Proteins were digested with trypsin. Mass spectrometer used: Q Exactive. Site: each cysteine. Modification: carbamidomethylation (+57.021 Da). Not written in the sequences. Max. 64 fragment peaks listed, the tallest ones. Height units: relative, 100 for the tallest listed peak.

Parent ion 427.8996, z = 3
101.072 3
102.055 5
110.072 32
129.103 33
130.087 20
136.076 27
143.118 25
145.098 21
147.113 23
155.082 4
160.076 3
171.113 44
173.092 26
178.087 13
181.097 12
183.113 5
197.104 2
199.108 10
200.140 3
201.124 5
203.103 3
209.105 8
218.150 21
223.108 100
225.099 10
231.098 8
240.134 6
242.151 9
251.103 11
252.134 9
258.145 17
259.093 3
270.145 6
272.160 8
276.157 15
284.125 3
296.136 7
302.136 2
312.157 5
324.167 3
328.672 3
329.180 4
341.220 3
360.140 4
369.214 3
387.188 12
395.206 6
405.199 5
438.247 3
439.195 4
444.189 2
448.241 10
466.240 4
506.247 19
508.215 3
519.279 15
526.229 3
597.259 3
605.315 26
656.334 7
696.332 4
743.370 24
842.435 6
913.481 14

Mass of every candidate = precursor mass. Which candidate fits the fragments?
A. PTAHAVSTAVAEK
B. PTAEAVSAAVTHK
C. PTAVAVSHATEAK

Option C, PTAVAVSHATEAK. Matching the b and y ions to the spectrum gives 5 for A, 4 for B and 12 for C.

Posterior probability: 99%
Peak identities: {"147.113": "y1+", "218.150": "y2+", "448.241": "y4+", "519.279": "y5+", "656.334": "y6+", "328.672": "y6++", "743.370": "y7+", "842.435": "y8+", "913.481": "y9+", "199.108": "b2+", "270.145": "b3+", "369.214": "b4+", "129.103": "y1-H2O+", "130.087": "y1-NH3+", "200.140": "y2-H2O+", "201.124": "y2-NH3+", "329.180": "y3-H2O+", "181.097": "b2-H2O+", "252.134": "b3-H2O+", "171.113": "a2+", "242.151": "a3+", "341.220": "a4+", "240.134": "int(AVS-H2O)", "258.145": "int(AVS)", "272.160": "int(TAV)", "284.125": "int(ATE-H2O)", "296.136": "int(SHA)", "302.136": "int(ATE)", "324.167": "int(VSH)", "395.206": "int(AVSH)", "439.195": "int(HATE)", "102.055": "immonium E", "110.072": "immonium H"}